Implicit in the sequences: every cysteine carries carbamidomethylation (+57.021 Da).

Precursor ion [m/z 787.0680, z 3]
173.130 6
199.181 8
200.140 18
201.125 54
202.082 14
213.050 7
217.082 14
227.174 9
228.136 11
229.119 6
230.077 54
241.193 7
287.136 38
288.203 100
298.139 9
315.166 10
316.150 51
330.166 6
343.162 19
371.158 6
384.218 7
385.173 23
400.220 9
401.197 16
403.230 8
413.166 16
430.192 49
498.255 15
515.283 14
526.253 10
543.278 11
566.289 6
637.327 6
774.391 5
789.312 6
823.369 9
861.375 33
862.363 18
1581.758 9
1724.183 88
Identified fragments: a(2) = 173.130, int NI-CO = 200.140, b(2) = 201.125, int SN = 202.082, int SE = 217.082, int NI = 228.136, int LD = 229.119, int DN = 230.077, int SQA = 287.136, y(2) = 288.203, b(3)-H2O = 298.139, int NIS = 315.166, b(3) = 316.150, int LSE = 330.166, int LDN = 343.162, int ISQA = 400.220, y(3) = 403.230, b(4)-NH3 = 413.166, b(4) = 430.192, a(5) = 515.283, b(5)-NH3 = 526.253, b(5) = 543.278, y(4) = 566.289, y(5) = 637.327, y(6) = 774.391
Match: SLDNISQALSELSNLHAYN(deam)LR - probable, 90%
Formula: C101H163N29O36
Theoretical neutral mass: 2358.1816 Da
Precursor error: +0.3 ppm
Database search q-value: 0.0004
Precursor neutral mass: 2358.182 Da

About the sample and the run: Conditions of this sample: extract: tryptic peptide digest. The protease used was trypsin. Analysis was carried out on timsTOF HT.